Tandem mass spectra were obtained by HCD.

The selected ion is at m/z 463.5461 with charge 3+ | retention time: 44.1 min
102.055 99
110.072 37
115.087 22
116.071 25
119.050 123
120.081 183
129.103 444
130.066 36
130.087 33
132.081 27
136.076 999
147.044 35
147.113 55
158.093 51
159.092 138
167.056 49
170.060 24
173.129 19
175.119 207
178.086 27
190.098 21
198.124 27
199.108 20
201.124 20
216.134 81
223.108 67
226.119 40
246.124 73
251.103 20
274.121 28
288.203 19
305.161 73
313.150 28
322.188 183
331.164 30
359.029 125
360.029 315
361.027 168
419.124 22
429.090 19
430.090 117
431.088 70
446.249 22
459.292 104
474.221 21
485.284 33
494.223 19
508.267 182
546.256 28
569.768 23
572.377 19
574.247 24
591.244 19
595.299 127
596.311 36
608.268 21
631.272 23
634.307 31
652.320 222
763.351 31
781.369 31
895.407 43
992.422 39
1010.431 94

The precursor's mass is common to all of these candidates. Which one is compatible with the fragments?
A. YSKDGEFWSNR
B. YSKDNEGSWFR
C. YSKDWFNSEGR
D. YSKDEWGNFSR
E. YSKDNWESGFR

B, peptide YSKDNEGSWFR. b and y ion matches: 6 for A, 12 for B, 6 for C, 6 for D and 9 for E.

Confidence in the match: very high
Peak identities:
136.076 → Y immonium
652.320 → y5
175.119 → y1
120.081 → F immonium
322.188 → y2
508.267 → y3
159.092 → W immonium
595.299 → y4
102.055 → E immonium
1010.431 → y8
216.134 → SK internal
246.124 → y3-NH3^2
305.161 → y2-NH3
223.108 → a2
158.093 → y1-NH3
895.407 → y7
992.422 → y8-H2O
781.369 → y6
763.351 → y6-H2O
634.307 → y5-H2O
331.164 → SKD internal
274.121 → SW internal
313.150 → SKD-H2O internal
198.124 → SK-H2O internal
569.768 → y9^2
608.268 → b5
251.103 → b2
494.223 → b4
591.244 → b5-NH3